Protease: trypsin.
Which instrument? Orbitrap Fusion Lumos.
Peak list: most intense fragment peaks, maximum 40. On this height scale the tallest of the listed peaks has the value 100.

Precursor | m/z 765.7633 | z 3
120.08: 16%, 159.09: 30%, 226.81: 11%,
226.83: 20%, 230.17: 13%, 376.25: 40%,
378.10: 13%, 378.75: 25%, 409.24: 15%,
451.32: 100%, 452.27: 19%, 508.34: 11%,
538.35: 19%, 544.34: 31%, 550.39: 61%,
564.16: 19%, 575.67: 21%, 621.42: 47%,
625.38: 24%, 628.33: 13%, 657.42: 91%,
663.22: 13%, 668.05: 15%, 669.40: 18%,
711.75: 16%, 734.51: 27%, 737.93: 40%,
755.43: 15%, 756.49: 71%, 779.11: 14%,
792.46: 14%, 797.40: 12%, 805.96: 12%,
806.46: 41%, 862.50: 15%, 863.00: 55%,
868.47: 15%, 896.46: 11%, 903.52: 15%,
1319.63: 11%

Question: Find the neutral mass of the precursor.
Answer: The calculation (m/z − 1.00728) × 3 returns 2294.268 Da.

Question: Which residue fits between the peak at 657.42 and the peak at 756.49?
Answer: The difference is 99.07, which corresponds to valine (V), residue mass 99.07.

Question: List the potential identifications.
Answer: {"[TMTpro]-APAIVM[Oxidation]DDADLELAVK[TMTpro]": 0.99}

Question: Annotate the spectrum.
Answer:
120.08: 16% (unassigned), 159.09: 30% (unassigned), 226.81: 11% (unassigned),
226.83: 20% (unassigned), 230.17: 13% (unassigned), 376.25: 40% (b1),
378.10: 13% (int. M[Oxidation]DD), 378.75: 25% (unassigned), 409.24: 15% (unassigned),
451.32: 100% (y1), 452.27: 19% (unassigned), 508.34: 11% (unassigned),
538.35: 19% (unassigned), 544.34: 31% (b3), 550.39: 61% (y2),
564.16: 19% (unassigned), 575.67: 21% (unassigned), 621.42: 47% (y3),
625.38: 24% (unassigned), 628.33: 13% (unassigned), 657.42: 91% (b4),
663.22: 13% (unassigned), 668.05: 15% (unassigned), 669.40: 18% (unassigned),
711.75: 16% (unassigned), 734.51: 27% (y4), 737.93: 40% (unassigned),
755.43: 15% (unassigned), 756.49: 71% (b5), 779.11: 14% (unassigned),
792.46: 14% (unassigned), 797.40: 12% (unassigned), 805.96: 12% (unassigned),
806.46: 41% (unassigned), 862.50: 15% (unassigned), 863.00: 55% (unassigned),
868.47: 15% (unassigned), 896.46: 11% (unassigned), 903.52: 15% (b6),
1319.63: 11% (unassigned)

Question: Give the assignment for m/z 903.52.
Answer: m/z 903.52, ion b6, the first 6 residues (APAIVM), charge 1+.

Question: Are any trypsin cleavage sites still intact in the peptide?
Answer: None present.